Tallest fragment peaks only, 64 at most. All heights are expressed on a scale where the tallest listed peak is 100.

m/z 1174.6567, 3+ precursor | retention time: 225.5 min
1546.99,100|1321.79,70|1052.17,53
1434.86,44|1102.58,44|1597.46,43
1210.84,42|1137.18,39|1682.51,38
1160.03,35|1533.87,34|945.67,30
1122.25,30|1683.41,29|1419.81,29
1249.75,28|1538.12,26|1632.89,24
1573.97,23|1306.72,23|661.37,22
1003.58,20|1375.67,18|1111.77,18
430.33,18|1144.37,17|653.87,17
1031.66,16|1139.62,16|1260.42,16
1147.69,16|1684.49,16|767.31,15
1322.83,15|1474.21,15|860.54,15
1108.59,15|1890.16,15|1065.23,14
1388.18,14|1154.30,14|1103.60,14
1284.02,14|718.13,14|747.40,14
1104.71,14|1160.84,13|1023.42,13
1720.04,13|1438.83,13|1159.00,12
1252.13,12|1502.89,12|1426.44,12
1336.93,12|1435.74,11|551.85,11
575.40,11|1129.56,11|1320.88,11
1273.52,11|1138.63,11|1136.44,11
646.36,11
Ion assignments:
y4	575.40
y5	646.36
y6	747.40
y7	1104.71
y9	1321.79
y9++	661.37
y10	1434.86
y10++	718.13
y13	1720.04
y13++	860.54
y15	1890.16
y18++	1052.17
y19++	1108.59
y20++	1137.18
y21++	1210.84
y22++	1260.42
y24++	1375.67
y25++	1426.44
y28++	1546.99
y28+++	1031.66
y29++	1597.46
b2	430.33
b8	1003.58
b9	1102.58
b9++	551.85
b10	1249.75
b11	1306.72
b11++	653.87
b12	1419.81
b15	1632.89
b22++	1129.56
b24++	1388.18
b25++	1438.83
b26++	1474.21
b27++	1502.89
b29++	1573.97
b18++ or y15++	945.67
b14 or y11	1533.87
b9 isotope	1103.60
y9 isotope	1322.83
y10 isotope	1435.74
Peptide matches: {"[TMT6plex]-VTPGSTC[Carbamidomethyl]AVFGLGGVGLSVVIGC[Carbamidomethyl]K[TMT6plex]TAGAAK[TMT6plex]": "almost certain"}
Matched intensity: 71% | Neutral mass: 3520.948 Da | Residues whose order the peaks leave open: P3-S5, C7-A8, G13-V15, G16-L17, S18-V20

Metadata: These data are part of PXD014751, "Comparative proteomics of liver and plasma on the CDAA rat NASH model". The sample was obtained from Rattus norvegicus. Sample conditions: strain: Han Wistar (RjHan:WI); time: 12 weeks on diet; diet: CDAA and CSAA animals mixed in one TMT plex. The proteins were cleaved with trypsin. Acquisition details: instrument Orbitrap Fusion Lumos, fragmentation CID. Fragments were measured at unit resolution, so match them within 0.5 m/z.